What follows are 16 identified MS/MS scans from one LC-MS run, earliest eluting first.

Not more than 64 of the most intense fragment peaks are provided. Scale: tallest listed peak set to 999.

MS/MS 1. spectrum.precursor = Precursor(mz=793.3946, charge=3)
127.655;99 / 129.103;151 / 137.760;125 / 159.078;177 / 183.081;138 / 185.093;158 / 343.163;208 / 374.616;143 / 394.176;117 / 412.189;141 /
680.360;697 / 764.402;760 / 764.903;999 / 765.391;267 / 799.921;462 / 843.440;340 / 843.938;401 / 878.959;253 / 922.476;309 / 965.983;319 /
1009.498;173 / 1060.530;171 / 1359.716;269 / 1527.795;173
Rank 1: SATTSSSASAPAPAASGHGGSYTVKK
Chance of being right: 0.90
Alternatives: none found
Molecular formula: C99H160N30O38 | Precursor error: +4.6 ppm | Share of listed intensity explained: 81% | Cleavages seen: 9 of 25 | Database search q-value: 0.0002 | Neutral mass: 2377.162 Da | Order not shown by the fragments: S1-A2, P11-A12, P13-K26
Interpreted peaks: 1359.716 [y14+] | 680.360 [y14++] | 1527.795 [y16+] | 764.402 [y16++] | 799.921 [y17++] | 843.440 [y18++] | 878.959 [y19++] | 922.476 [y20++] | 965.983 [y21++] | 1009.498 [y22++] | 159.078 [b2+] | 129.103 [y1-H2O+] | 343.163 [b4-H2O+] | 764.903 [y16++ iso1] | 843.938 [y18++ iso1]

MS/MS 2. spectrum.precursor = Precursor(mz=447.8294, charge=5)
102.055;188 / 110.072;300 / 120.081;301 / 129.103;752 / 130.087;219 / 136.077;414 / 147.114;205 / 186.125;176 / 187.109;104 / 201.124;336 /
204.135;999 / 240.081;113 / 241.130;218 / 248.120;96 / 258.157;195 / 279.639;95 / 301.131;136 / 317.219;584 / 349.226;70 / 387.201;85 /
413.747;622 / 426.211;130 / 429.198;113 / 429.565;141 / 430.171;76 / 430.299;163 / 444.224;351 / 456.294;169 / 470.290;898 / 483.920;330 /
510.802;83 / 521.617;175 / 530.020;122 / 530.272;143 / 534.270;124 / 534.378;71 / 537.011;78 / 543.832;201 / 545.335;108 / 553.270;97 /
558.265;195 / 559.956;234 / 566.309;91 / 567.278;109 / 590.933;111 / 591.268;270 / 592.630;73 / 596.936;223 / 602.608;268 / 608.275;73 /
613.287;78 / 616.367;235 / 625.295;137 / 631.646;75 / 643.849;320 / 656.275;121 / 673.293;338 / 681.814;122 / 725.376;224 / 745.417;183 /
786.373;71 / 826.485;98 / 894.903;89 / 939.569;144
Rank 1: TREGNDLYHEFKEADILGK
Chance of being right: 0.99
Alternatives: none found
Molecular formula: C98H151N27O33 | Precursor error: +6.2 ppm | Share of listed intensity explained: 67% | Cleavages seen: 16 of 18 | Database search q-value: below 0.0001 | Neutral mass: 2234.111 Da | Order not shown by the fragments: T1-R2, H9-E10
Interpreted peaks: 147.114 [y1+] | 204.135 [y2+] | 317.219 [y3+] | 430.299 [y4+] | 545.335 [y5+] | 616.367 [y6+] | 745.417 [y7+] | 643.849 [y11++] | 429.565 [y11+++] | 725.376 [y12++] | 483.920 [y12+++] | 521.617 [y13+++] | 559.956 [y14+++] | 258.157 [b2+] | 387.201 [b3+] | 444.224 [b4+] | 558.265 [b5+] | 279.639 [b5++] | 673.293 [b6+] | 786.373 [b7+] | 608.275 [b10++] | 681.814 [b11++] | 602.608 [b15+++] | 129.103 [y1-H2O+] | 130.087 [y1-NH3+] | 186.125 [y2-H2O+] | 187.109 [y2-NH3+] | 566.309 [y10-H2O++] | 241.130 [b2-NH3+] | 426.211 [b4-H2O+] | 656.275 [b6-NH3+] | 894.903 [b15-NH3++] | 530.272 [a5+] | 301.131 [int. YH] | 429.198 [int. EADI] | 102.055 [imm E] | 110.072 [imm H] | 120.081 [imm F] | 136.077 [imm Y]

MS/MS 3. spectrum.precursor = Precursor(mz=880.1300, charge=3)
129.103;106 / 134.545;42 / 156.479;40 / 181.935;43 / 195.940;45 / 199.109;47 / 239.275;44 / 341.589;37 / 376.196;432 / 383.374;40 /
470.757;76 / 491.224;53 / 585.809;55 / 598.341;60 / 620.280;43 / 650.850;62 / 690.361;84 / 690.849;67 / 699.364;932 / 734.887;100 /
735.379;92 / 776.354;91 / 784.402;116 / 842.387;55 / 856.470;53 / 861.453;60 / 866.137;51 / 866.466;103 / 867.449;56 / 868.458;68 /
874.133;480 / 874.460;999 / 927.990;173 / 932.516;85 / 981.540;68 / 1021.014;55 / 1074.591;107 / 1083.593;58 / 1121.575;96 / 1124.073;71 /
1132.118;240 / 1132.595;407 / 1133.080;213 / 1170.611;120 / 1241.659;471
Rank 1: QLRAEADRAALSDAPLALVGEDGSGR
Chance of being right: 0.90
Alternatives: none found
Molecular formula: C109H184N36O40 | Precursor error: +8.0 ppm | Share of listed intensity explained: 68% | Cleavages seen: 9 of 25 | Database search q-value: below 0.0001 | Neutral mass: 2637.368 Da | Order not shown by the fragments: Q1-E5, A6-D7, A9-D13, P15-L18, G20-E21, G23-R26
Interpreted peaks: 376.196 [y4+] | 491.224 [y5+] | 776.354 [y8+] | 1170.611 [y12+] | 585.809 [y12++] | 1241.659 [y13+] | 927.990 [y19++] | 1021.014 [y21++] | 598.341 [b5+] | 784.402 [b7+] | 470.757 [b8++] | 699.364 [b13++] | 734.887 [b14++] | 981.540 [b19++] | 1074.591 [b21++] | 690.361 [b13-H2O++] | 690.849 [b13-NH3++] | 866.466 [b17-H2O++] | 874.133 [precursor-H2O+++] | 874.460 [precursor-NH3+++]

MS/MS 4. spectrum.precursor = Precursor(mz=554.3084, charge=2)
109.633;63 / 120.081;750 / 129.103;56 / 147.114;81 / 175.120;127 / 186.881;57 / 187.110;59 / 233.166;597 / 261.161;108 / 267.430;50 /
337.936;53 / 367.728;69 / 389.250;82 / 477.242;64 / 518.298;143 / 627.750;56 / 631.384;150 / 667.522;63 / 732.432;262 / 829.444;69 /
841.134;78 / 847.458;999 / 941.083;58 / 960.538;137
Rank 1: FLDTLELTR
Chance of being right: 0.99
Alternatives: none found
Molecular formula: C50H82N12O16 | Precursor error: +4.6 ppm | Share of listed intensity explained: 82% | Cleavages seen: 7 of 8 | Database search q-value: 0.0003 | Neutral mass: 1106.602 Da | Order not shown by the fragments: L7-T8
Interpreted peaks: 175.120 [y1+] | 389.250 [y3+] | 518.298 [y4+] | 631.384 [y5+] | 732.432 [y6+] | 847.458 [y7+] | 960.538 [y8+] | 261.161 [b2+] | 477.242 [b4+] | 829.444 [y7-H2O+] | 233.166 [a2+] | 120.081 [imm F]

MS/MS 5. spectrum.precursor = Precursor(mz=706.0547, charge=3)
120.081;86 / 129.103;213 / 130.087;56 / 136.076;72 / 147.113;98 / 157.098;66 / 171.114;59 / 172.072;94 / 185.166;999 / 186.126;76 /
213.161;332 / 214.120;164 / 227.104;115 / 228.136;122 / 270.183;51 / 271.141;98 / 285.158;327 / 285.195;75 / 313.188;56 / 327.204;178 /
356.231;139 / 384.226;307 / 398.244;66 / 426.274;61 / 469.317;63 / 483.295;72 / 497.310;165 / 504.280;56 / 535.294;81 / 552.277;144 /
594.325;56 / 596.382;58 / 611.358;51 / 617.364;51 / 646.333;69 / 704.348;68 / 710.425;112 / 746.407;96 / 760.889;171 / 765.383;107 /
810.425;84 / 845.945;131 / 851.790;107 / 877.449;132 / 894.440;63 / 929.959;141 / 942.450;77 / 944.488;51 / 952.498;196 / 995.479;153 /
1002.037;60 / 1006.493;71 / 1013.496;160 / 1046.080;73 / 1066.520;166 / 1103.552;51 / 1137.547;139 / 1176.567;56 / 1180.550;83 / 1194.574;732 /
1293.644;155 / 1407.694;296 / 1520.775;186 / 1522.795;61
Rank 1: IVGGVAVINVGAATETEMKEK
Chance of being right: 0.99
Alternatives: none found
Molecular formula: C91H158N24O31S | Precursor error: +8.4 ppm | Share of listed intensity explained: 74% | Cleavages seen: 16 of 20 | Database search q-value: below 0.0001 | Neutral mass: 2115.142 Da | Order not shown by the fragments: T14-E15, T16-E17, M18-E20
Interpreted peaks: 147.113 [y1+] | 535.294 [y4+] | 765.383 [y6+] | 995.479 [y8+] | 1066.520 [y9+] | 1137.547 [y10+] | 1194.574 [y11+] | 1293.644 [y12+] | 1407.694 [y13+] | 704.348 [y13++] | 1520.775 [y14+] | 760.889 [y14++] | 810.425 [y15++] | 845.945 [y16++] | 952.498 [y19++] | 1002.037 [y20++] | 213.161 [b2+] | 270.183 [b3+] | 327.204 [b4+] | 426.274 [b5+] | 497.310 [b6+] | 596.382 [b7+] | 129.103 [y1-H2O+] | 130.087 [y1-NH3+] | 646.333 [y5-H2O+] | 1176.567 [y11-H2O+] | 185.166 [a2+] | 469.317 [a6+] | 157.098 [int. VG] | 171.114 [int. VA] | 186.126 [int. NV-CO] | 214.120 [int. NV] | 228.136 [int. IN] | 271.141 [int. NVG] | 285.158 [int. GGVA] | 313.188 [int. VGGV] | 384.226 [int. INVG] | 398.244 [int. AVIN]
Probable second peptide in the scan: FALMHVADGAPEMELSQAAK (3+), giving 504.280 [y5+] | 617.364 [y6+] | 746.407 [y7+] | 877.449 [y8+] | 942.450 [b9+] | 1006.493 [y9+] | 1013.496 [b10+] | 1103.552 [y10+]

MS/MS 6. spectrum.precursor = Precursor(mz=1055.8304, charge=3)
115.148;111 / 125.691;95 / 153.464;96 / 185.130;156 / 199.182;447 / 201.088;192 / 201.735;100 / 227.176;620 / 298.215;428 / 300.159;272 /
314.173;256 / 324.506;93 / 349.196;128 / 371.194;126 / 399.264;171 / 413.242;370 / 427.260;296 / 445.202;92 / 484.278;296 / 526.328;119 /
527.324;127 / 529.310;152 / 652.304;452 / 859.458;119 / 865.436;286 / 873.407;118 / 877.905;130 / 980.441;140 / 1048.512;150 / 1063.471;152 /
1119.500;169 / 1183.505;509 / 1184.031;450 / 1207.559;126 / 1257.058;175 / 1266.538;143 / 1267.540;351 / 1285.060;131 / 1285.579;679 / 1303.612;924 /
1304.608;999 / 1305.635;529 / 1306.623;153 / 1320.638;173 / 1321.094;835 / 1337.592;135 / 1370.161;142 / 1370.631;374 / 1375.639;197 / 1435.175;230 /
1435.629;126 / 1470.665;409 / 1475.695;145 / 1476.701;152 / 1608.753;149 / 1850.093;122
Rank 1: ILAEVAGFGASGDAYHMTAPPEDGSGMALAMK
Chance of being right: 0.90
Alternatives: none found
Molecular formula: C137H213N35O45S3 | Precursor error: +2.4 ppm | Share of listed intensity explained: 48% | Cleavages seen: 10 of 31 | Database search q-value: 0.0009 | Neutral mass: 3164.469 Da | Order not shown by the fragments: G7-M17, T18-A19, P20-E22, G24-L29, A30-K32
Interpreted peaks: 349.196 [y3+] | 865.436 [y9+] | 980.441 [y10+] | 1303.612 [y13+] | 652.304 [y13++] | 1475.695 [y15+] | 1285.060 [y26++] | 227.176 [b2+] | 298.215 [b3+] | 427.260 [b4+] | 526.328 [b5+] | 1285.579 [y13-H2O+] | 199.182 [a2+] | 399.264 [a4+] | 300.159 [int. AEV] | 314.173 [int. LAE] | 371.194 [int. AEVA] | 413.242 [int. LAEV] | 1304.608 [y13+ iso1] | 1476.701 [y15+ iso1]

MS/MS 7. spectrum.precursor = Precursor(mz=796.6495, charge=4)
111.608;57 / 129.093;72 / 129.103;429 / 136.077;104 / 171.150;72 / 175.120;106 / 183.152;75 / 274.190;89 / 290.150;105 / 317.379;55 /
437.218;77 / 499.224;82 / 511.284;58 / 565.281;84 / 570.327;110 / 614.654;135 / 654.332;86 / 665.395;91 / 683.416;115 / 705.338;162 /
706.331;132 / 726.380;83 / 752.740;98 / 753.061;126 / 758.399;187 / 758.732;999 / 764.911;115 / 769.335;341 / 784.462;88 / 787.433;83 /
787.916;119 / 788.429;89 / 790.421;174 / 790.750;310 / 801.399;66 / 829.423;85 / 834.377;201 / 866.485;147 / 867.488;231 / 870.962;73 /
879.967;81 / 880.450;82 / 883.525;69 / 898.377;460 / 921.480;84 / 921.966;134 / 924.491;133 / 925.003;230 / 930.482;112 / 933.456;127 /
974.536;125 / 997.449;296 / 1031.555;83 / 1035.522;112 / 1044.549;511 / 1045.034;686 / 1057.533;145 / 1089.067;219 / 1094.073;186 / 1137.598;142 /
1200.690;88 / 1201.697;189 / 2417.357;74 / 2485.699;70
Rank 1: VGKEGVITVEEAKGMETTLDVVEGM(+15.99)QFDR
Chance of being right: 0.99
Alternatives: none found
Molecular formula: C135H223N35O49S2 | Precursor error: +6.7 ppm | Share of listed intensity explained: 43% | Cleavages seen: 16 of 28 | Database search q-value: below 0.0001 | Neutral mass: 3182.569 Da | Order not shown by the fragments: V1-V6, E10-M15, L19-D20, G24-M25
Interpreted peaks: 175.120 [y1+] | 290.150 [y2+] | 437.218 [y3+] | 565.281 [y4+] | 769.335 [y6+] | 898.377 [y7+] | 997.449 [y8+] | 499.224 [y8++] | 570.327 [b6+] | 683.416 [b7+] | 784.462 [b8+] | 883.525 [b9+] | 764.911 [b15++] | 829.423 [b16++] | 879.967 [b17++] | 930.482 [b18++] | 1044.549 [b20++] | 1094.073 [b21++] | 705.338 [y6-CH4SO+] | 834.377 [y7-CH4SO+] | 933.456 [y8-CH4SO+] | 665.395 [b7-H2O+] | 870.962 [b17-H2O++] | 921.480 [b18-H2O++] | 921.966 [b18-NH3++] | 1035.522 [b20-H2O++] | 129.103 [a2+]

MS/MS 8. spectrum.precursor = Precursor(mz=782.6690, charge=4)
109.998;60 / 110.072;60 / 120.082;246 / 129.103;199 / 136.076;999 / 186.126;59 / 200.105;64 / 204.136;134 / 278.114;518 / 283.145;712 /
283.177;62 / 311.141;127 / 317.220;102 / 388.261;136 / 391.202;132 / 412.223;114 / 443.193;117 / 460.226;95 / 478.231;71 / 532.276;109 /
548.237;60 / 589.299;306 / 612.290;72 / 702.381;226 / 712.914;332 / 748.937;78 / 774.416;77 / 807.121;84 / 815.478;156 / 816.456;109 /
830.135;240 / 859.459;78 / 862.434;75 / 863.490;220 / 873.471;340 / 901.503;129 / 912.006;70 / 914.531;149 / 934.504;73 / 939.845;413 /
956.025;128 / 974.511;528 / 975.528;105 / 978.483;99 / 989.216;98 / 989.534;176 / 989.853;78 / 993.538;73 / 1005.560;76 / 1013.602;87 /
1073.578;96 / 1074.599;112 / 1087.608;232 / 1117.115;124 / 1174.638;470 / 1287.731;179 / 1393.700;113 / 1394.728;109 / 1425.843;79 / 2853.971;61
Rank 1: YFDDVAALSHVSLDVAPGEKVVIIGPSGSGK
Chance of being right: 0.90
Alternatives: none found
Molecular formula: C141H223N35O45 | Precursor error: +7.4 ppm | Share of listed intensity explained: 47% | Cleavages seen: 12 of 30 | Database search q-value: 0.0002 | Neutral mass: 3126.647 Da | Order not shown by the fragments: Y1-F2, D4-V5, A6-L8, S9-A16, P17-K20, P26-S29, G30-K31
Interpreted peaks: 204.136 [y2+] | 532.276 [y6+] | 589.299 [y7+] | 702.381 [y8+] | 815.478 [y9+] | 914.531 [y10+] | 1013.602 [y11+] | 712.914 [y15++] | 1117.115 [y23++] | 830.135 [y26+++] | 901.503 [y28+++] | 939.845 [y29+++] | 311.141 [b2+] | 129.103 [y1-H2O+] | 186.126 [y2-H2O+] | 283.145 [a2+] | 412.223 [int. PGEK] | 110.072 [imm H] | 120.082 [imm F] | 136.076 [imm Y]
Probable second peptide in the scan: YNLSLTGDDVVALGK (2+), giving 278.114 [b2+] | 317.220 [y3+] | 388.261 [y4+] | 391.202 [b3+] | 478.231 [b4+] | 816.456 [y8+] | 873.471 [y9+] | 1087.608 [y11+] | 1174.638 [y12+] | 1287.731 [y13+]

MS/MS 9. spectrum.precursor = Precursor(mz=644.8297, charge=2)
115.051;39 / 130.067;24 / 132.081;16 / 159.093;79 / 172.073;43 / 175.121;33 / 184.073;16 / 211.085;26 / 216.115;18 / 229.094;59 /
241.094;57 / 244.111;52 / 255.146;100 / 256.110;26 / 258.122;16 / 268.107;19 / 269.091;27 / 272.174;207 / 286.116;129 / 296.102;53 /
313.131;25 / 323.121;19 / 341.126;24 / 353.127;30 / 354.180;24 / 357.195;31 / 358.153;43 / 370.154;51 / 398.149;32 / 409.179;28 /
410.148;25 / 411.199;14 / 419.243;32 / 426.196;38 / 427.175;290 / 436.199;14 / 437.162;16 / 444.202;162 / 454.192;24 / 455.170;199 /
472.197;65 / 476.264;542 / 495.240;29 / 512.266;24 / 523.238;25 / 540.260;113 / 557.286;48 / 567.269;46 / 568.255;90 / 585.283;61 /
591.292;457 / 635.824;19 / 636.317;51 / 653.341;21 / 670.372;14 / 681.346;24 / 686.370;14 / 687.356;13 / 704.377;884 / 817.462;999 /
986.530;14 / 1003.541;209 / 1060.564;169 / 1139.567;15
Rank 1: GGNGWLLDGFPR
Chance of being right: 0.99
Alternatives: none found
Molecular formula: C59H85N17O16 | Precursor error: +6.8 ppm | Share of listed intensity explained: 82% | Cleavages seen: 10 of 11 | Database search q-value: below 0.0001 | Neutral mass: 1287.645 Da | Order not shown by the fragments: none
Interpreted peaks: 175.121 [y1+] | 272.174 [y2+] | 419.243 [y3+] | 476.264 [y4+] | 591.292 [y5+] | 704.377 [y6+] | 817.462 [y7+] | 1003.541 [y8+] | 1060.564 [y9+] | 115.051 [b2+] | 229.094 [b3+] | 286.116 [b4+] | 472.197 [b5+] | 585.283 [b6+] | 255.146 [y2-NH3+] | 686.370 [y6-H2O+] | 687.356 [y6-NH3+] | 211.085 [b3-H2O+] | 268.107 [b4-H2O+] | 269.091 [b4-NH3+] | 455.170 [b5-NH3+] | 567.269 [b6-H2O+] | 568.255 [b6-NH3+] | 681.346 [b7-NH3+] | 258.122 [a4+] | 444.202 [a5+] | 557.286 [a6+] | 635.824 [precursor-H2O++] | 636.317 [precursor-NH3++] | 172.073 [int. GN] | 216.115 [int. GW-CO] | 244.111 [int. GW] | 357.195 [int. GWL] | 358.153 [int. NGW] | 159.093 [imm W]

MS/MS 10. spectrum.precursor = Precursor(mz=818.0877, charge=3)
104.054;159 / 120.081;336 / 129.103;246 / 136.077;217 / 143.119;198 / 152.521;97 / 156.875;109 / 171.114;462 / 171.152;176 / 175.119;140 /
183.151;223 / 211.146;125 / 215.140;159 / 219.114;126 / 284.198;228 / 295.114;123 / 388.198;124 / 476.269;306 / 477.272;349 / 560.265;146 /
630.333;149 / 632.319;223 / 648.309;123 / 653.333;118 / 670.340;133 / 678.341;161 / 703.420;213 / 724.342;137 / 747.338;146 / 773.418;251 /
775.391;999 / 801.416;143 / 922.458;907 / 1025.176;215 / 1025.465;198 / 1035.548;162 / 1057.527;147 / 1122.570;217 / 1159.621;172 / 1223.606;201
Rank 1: AVITNMGAELGATTSIFPSDEVTK
Chance of being right: 0.90
Alternatives: none found
Molecular formula: C106H174N26O38S | Precursor error: +8.5 ppm | Share of listed intensity explained: 58% | Cleavages seen: 11 of 23 | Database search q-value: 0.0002 | Neutral mass: 2451.241 Da | Order not shown by the fragments: A1-V2, T4-M6, G7-G11, A12-T13, S19-D20, E21-K24
Interpreted peaks: 476.269 [y4+] | 678.341 [y6+] | 775.391 [y7+] | 388.198 [y7++] | 922.458 [y8+] | 1035.548 [y9+] | 1122.570 [y10+] | 1223.606 [y11+] | 171.114 [b2+] | 284.198 [b3+] | 630.333 [b6+] | 1057.527 [b11+] | 129.103 [y1-H2O+] | 670.340 [b7-NH3+] | 143.119 [a2+] | 215.140 [int. IT] | 104.054 [imm M] | 120.081 [imm F]

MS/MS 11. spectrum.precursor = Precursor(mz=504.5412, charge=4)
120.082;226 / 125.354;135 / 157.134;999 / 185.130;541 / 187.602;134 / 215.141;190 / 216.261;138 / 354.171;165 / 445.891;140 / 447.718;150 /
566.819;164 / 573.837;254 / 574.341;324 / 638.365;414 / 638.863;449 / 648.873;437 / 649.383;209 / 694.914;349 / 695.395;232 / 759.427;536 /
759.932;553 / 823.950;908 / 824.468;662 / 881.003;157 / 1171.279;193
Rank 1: ALALEELEAARVEFLGRK
Chance of being right: 0.90
Alternatives: none found
Molecular formula: C90H151N25O27 | Precursor error: +7.2 ppm | Share of listed intensity explained: 64% | Cleavages seen: 6 of 17 | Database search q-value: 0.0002 | Neutral mass: 2014.136 Da | Order not shown by the fragments: A1-L2, A3-L4, A9-K18
Interpreted peaks: 573.837 [y10++] | 638.365 [y11++] | 694.914 [y12++] | 759.427 [y13++] | 823.950 [y14++] | 185.130 [b2+] | 157.134 [a2+] | 120.082 [imm F] | 574.341 [y10++ iso1] | 638.863 [y11++ iso1] | 759.932 [y13++ iso1]

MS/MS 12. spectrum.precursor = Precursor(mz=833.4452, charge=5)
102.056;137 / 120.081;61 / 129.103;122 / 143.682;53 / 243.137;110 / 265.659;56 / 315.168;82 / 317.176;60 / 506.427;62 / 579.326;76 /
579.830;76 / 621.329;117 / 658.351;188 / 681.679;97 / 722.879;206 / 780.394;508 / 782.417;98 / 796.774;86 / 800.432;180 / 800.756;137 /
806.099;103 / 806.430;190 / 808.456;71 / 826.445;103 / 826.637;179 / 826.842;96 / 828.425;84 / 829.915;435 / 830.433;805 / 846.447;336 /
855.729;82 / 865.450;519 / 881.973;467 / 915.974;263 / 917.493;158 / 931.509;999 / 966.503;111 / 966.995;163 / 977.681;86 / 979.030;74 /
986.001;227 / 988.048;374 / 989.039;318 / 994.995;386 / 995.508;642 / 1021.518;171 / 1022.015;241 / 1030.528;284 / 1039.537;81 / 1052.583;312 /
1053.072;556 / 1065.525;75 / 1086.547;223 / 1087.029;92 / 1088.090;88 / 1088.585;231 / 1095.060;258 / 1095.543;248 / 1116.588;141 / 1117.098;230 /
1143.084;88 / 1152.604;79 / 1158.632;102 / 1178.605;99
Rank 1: AGDVVMVRPGERIPVDAVIEAGTTAVDESALTGESLPRER
Chance of being right: 0.90
Alternatives: none found
Molecular formula: C176H296N52O62S | Precursor error: +13.6 ppm | Share of listed intensity explained: 59% | Cleavages seen: 16 of 39 | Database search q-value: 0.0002 | Neutral mass: 4162.190 Da | Order not shown by the fragments: A1-R8, P9-D16, S29-A30, L31-T32, G33-R40
Interpreted peaks: 315.168 [y8+++] | 579.326 [y10++] | 658.351 [y12++] | 722.879 [y13++] | 780.394 [y14++] | 829.915 [y15++] | 865.450 [y16++] | 915.974 [y17++] | 966.503 [y18++] | 994.995 [y19++] | 1030.528 [y20++] | 1095.060 [y21++] | 828.425 [b8+] | 846.447 [b16++] | 881.973 [b17++] | 931.509 [b18++] | 621.329 [b18+++] | 988.048 [b19++] | 1052.583 [b20++] | 1088.090 [b21++] | 1116.588 [b22++] | 986.001 [y19-H2O++] | 1021.518 [y20-H2O++] | 1022.015 [y20-NH3++] | 1086.547 [y21-NH3++] | 1143.084 [y22-NH3++] | 979.030 [b19-H2O++] | 1158.632 [b23-NH3++] | 243.137 [int. IE] | 102.056 [imm E] | 579.830 [y10++ iso1] | 1117.098 [b22++ iso1]

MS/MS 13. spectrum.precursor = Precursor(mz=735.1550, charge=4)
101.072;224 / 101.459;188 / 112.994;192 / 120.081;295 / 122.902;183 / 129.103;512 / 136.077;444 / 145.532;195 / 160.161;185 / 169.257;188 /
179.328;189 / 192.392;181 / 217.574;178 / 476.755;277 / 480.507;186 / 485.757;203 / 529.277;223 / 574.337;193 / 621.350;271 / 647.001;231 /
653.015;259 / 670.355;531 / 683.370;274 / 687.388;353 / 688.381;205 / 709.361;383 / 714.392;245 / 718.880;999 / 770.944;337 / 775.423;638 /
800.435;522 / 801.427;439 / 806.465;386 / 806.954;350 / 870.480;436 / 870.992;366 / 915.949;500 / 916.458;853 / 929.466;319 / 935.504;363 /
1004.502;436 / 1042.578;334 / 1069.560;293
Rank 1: QGKPIYPADVEQALSVLAKEPEASLQR
Chance of being right: 0.90
Alternatives: none found
Molecular formula: C130H213N35O42 | Precursor error: +10.3 ppm | Share of listed intensity explained: 36% | Cleavages seen: 12 of 26 | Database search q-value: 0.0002 | Neutral mass: 2936.591 Da | Order not shown by the fragments: Q1-Y6, P7-D9, S15-V16, L17-A18, P21-E22, A23-R27
Interpreted peaks: 574.337 [y5+] | 800.435 [y7+] | 929.466 [y8+] | 529.277 [y9++] | 621.350 [y11++] | 714.392 [y13++] | 770.944 [y14++] | 806.465 [y15++] | 870.480 [y16++] | 687.388 [b6+] | 485.757 [b9++] | 1069.560 [b10+] | 670.355 [b6-NH3+] | 476.755 [b9-H2O++] | 101.072 [a1+] | 136.077 [imm Y]

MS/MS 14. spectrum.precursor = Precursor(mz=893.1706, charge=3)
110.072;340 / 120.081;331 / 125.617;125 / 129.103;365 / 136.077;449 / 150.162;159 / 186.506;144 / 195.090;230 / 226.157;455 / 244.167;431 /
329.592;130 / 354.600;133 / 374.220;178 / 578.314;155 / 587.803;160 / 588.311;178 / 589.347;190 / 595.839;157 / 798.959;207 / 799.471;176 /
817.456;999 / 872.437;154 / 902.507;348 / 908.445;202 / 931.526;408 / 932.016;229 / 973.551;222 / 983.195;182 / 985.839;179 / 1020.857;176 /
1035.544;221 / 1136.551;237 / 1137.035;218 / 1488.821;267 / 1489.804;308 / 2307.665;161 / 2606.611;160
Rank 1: HGPIALIDPKFPSFALAPVDALYPK
Chance of being right: 0.90
Alternatives: none found
Molecular formula: C130H197N29O32 | Precursor error: +8.2 ppm | Share of listed intensity explained: 52% | Cleavages seen: 7 of 24 | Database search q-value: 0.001 | Neutral mass: 2676.490 Da | Order not shown by the fragments: H1-G2, P3-L6, I7-D8, P9-F11, P12-L16, P18-Y23, P24-K25
Interpreted peaks: 244.167 [y2+] | 902.507 [y8+] | 973.551 [y9+] | 1488.821 [y14+] | 195.090 [b2+] | 589.347 [b6+] | 817.456 [b8+] | 129.103 [y1-H2O+] | 226.157 [y2-H2O+] | 1035.544 [b20-NH3++] | 110.072 [imm H] | 120.081 [imm F] | 136.077 [imm Y]

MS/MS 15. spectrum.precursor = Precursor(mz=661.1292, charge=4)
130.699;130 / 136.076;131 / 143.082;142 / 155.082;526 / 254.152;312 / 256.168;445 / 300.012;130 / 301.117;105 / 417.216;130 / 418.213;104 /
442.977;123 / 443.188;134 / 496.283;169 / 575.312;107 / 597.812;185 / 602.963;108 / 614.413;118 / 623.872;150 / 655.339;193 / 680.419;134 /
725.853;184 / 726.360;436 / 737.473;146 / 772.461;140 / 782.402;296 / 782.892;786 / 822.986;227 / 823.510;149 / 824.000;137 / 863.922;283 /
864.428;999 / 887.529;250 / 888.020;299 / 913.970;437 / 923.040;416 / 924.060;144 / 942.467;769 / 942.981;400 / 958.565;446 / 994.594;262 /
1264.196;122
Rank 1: AALVGGDAAAAETALLTATKVLDKAATK
Chance of being right: 0.90
Alternatives: none found
Molecular formula: C115H201N31O39 | Precursor error: +6.8 ppm | Share of listed intensity explained: 24% | Cleavages seen: 10 of 27 | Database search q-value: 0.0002 | Neutral mass: 2640.488 Da | Order not shown by the fragments: V4-A8, A14-L15, T17-K28
Interpreted peaks: 623.872 [y12++] | 680.419 [y13++] | 772.461 [y15++] | 822.986 [y16++] | 887.529 [y17++] | 923.040 [y18++] | 958.565 [y19++] | 143.082 [b2+] | 256.168 [b3+] | 655.339 [b8+] | 301.117 [int. GGDA]

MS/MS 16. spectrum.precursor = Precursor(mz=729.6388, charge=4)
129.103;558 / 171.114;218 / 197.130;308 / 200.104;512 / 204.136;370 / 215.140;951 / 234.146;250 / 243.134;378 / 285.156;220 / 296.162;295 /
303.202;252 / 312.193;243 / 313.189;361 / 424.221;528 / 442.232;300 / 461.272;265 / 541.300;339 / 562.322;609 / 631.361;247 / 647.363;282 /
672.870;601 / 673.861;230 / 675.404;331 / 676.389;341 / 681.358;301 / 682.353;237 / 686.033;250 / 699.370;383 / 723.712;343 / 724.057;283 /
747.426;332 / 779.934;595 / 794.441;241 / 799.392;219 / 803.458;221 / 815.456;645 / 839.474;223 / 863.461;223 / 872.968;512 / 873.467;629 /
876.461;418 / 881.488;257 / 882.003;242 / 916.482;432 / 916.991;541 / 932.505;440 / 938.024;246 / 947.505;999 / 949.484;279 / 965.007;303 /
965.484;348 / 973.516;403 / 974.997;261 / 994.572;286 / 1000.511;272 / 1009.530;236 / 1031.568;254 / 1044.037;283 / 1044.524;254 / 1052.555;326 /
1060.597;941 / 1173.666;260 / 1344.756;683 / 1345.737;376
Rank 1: EIAQVGTISANSDATIGNIIAEAMNKVGK
Chance of being right: 0.99
Alternatives: none found
Molecular formula: C123H211N35O44S | Precursor error: +6.5 ppm | Share of listed intensity explained: 68% | Cleavages seen: 19 of 28 | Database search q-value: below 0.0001 | Neutral mass: 2914.526 Da | Order not shown by the fragments: E1-I2, A3-Q4, G6-T7, S9-A10, T15-I16, G17-N18, M24-K26, G28-K29
Interpreted peaks: 204.136 [y2+] | 303.202 [y3+] | 676.389 [y6+] | 747.426 [y7+] | 876.461 [y8+] | 947.505 [y9+] | 1060.597 [y10+] | 1173.666 [y11+] | 1344.756 [y13+] | 672.870 [y13++] | 779.934 [y15++] | 815.456 [y16++] | 872.968 [y17++] | 916.482 [y18++] | 973.516 [y19++] | 1052.555 [y21++] | 243.134 [b2+] | 442.232 [b4+] | 541.300 [b5+] | 699.370 [b7+] | 129.103 [y1-H2O+] | 965.007 [y19-NH3++] | 1000.511 [y20-NH3++] | 1044.037 [y21-NH3++] | 296.162 [b3-H2O+] | 424.221 [b4-H2O+] | 681.358 [b7-H2O+] | 682.353 [b7-NH3+] | 794.441 [b8-H2O+] | 881.488 [b9-H2O+] | 215.140 [a2+] | 171.114 [int. IG] | 200.104 [int. AQ] | 285.156 [int. QVG] | 313.189 [int. IAQ] | 873.467 [y17++ iso1] | 916.991 [y18++ iso1]

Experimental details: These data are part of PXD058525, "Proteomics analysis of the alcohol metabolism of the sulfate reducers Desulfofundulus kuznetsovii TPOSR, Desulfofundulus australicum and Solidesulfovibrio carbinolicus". For digestion, trypsin was used. Spectra from Orbitrap Exploris 480, fragmentation method HCD.